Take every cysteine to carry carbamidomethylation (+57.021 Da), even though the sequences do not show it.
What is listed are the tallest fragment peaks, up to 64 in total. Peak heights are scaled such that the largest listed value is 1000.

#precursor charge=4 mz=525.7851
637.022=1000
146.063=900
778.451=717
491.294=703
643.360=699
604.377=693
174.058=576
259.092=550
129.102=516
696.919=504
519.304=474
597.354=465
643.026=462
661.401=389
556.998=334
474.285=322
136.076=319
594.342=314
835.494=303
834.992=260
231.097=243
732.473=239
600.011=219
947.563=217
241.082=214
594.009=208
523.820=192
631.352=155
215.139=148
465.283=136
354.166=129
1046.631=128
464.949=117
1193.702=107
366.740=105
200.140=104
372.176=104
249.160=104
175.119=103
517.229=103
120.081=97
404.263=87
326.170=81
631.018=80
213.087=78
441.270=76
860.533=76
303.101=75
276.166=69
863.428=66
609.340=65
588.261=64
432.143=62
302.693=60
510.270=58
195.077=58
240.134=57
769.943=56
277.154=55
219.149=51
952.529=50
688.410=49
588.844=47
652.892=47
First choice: (ac)-MEEIYAKFVSQKISKTR - 99%
Precursor mass error: +1.3 ppm | Explained intensity: 80% | Precursor neutral mass: 2099.111 Da | Order not shown by the fragments: none
Interpreted peaks:
175.119	y1 +R
276.166	y2 +T
404.263	y3 +K
491.294	y4 +S
604.377	y5 +I
302.693	y5^2+
732.473	y6 +K
366.740	y6^2+
860.533	y7 +Q
947.563	y8 +S
474.285	y8^2+
1046.631	y9 +V
523.820	y9^2+
1193.702	y10 +F
597.354	y10^2+
661.401	y11^2+ +K
441.270	y11^3+
696.919	y12^2+ +A
464.949	y12^3+
778.451	y13^2+ +Y
519.304	y13^3+
834.992	y14^2+ +I
556.998	y14^3+
600.011	y15^3+ +E
643.026	y16^3+ +E
174.058	b1 +(ac)-M
303.101	b2 +E
432.143	b3 +E
465.283	y8-H2O^2+
588.844	y10-NH3^2+
652.892	y11-NH3^2+
688.410	y12-NH3^2+
769.943	y13-NH3^2+
146.063	a1
200.140	internal AK
231.097	internal EE-CO
241.082	internal EE-H2O
249.160	internal IY-CO
259.092	internal EE
277.154	internal IY
354.166	internal EEI-H2O
372.176	internal EEI
510.270	internal YAKF
120.081	imm(F)
136.076	imm(Y)
643.360	y16^3+ M+1
835.494	y14^2+ M+1

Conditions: This sample is of Homo sapiens origin. The peptides come from proteins digested with trypsin. Fragmentation by HCD.